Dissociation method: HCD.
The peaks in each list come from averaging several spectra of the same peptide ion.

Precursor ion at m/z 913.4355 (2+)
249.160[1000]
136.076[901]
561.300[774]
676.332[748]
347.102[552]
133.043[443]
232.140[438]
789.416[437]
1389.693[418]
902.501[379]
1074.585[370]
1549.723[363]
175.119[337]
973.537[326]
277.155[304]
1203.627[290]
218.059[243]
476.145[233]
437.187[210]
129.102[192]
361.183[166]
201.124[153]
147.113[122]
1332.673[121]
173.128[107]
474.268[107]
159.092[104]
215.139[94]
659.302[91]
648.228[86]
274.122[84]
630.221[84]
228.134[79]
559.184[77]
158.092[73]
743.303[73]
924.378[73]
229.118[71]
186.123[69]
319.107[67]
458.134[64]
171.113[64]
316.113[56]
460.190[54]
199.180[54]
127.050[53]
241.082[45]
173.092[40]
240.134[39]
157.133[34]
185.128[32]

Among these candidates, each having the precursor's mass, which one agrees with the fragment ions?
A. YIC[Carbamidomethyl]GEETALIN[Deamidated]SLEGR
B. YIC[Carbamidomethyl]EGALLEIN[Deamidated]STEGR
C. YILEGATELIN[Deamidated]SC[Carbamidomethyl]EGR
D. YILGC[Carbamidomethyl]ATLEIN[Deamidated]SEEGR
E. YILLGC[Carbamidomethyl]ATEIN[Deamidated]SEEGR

Best fit: A
Tally of matched b and y ions: 17 for A, 8 for B, 5 for C, 5 for D and 5 for E.

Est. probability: 99%
Identified fragments: 133.043 is immonium C(cam); 136.076 is immonium Y; 157.133 is internal-AL-CO; 158.092 is y1-NH3; 173.092 is internal-TA; 173.128 is internal-SL-CO; 175.119 is y1; 185.128 is internal-AL; 201.124 is internal-SL; 218.059 is internal-C[Carbamidomethyl]G; 229.118 is internal-IN[Deamidated]; 232.140 is y2; 249.160 is a2; 274.122 is internal-IC[Carbamidomethyl]; 277.155 is b2; 316.113 is internal-GEE; 347.102 is internal-C[Carbamidomethyl]GE; 361.183 is y3; 437.187 is b3; 460.190 is internal-IC[Carbamidomethyl]GE; 474.268 is y4; 476.145 is internal-C[Carbamidomethyl]GEE; 561.300 is y5; 659.302 is y6-NH3; 676.332 is y6; 789.416 is y7; 902.501 is y8; 924.378 is b8; 973.537 is y9; 1074.585 is y10; 1203.627 is y11; 1332.673 is y12; 1389.693 is y13; 1549.723 is y14